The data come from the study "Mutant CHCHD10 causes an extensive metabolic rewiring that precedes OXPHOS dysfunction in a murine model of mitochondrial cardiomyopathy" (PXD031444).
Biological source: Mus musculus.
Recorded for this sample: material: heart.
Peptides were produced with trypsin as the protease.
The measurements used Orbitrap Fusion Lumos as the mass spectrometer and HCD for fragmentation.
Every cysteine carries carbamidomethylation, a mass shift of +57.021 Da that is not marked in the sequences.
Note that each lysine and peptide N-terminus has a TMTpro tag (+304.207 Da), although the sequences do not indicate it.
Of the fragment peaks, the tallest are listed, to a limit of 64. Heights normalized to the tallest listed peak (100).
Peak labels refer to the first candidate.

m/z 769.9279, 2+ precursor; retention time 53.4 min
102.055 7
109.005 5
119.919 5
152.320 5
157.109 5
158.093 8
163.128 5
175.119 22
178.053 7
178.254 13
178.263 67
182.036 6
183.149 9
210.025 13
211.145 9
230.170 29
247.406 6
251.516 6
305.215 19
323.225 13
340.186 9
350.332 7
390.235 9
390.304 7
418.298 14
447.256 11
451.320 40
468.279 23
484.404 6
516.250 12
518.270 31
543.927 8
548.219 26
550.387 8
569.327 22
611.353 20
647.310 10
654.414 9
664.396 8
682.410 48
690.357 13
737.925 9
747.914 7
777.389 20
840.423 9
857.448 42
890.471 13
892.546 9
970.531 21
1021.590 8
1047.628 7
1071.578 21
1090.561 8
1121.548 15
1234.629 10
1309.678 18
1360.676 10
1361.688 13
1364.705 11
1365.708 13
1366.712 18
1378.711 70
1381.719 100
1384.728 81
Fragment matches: y1 = 175.12, y4 = 518.27, y5 = 647.31, y7 = 857.45, y8 = 970.53, y9 = 1071.58, b1 = 468.28, b2 = 569.33, b3 = 682.41, b5 = 892.55, b6 = 1021.59, y1-H2O = 157.11, y1-NH3 = 158.09, y7-NH3 = 840.42, b3-H2O = 664.40, a3 = 654.41, int(PLE) = 340.19, imm E = 102.06, whole tag = 305.22
Proposed sequence: YTLPLETQNR
How sure: 0.99
Molecular formula: C62[13C]7H112N16[15N]2O21 | Calculated monoisotopic mass: 1537.8425 Da | Matched intensity: 29% | Protein: TOM1-like protein 1 (Tom1l1, Q923U0) | Position in protein: 109-118 | Species: Mus musculus | Observed mass: 1537.841 Da | Order taken from the database: P4-L5, T7-N9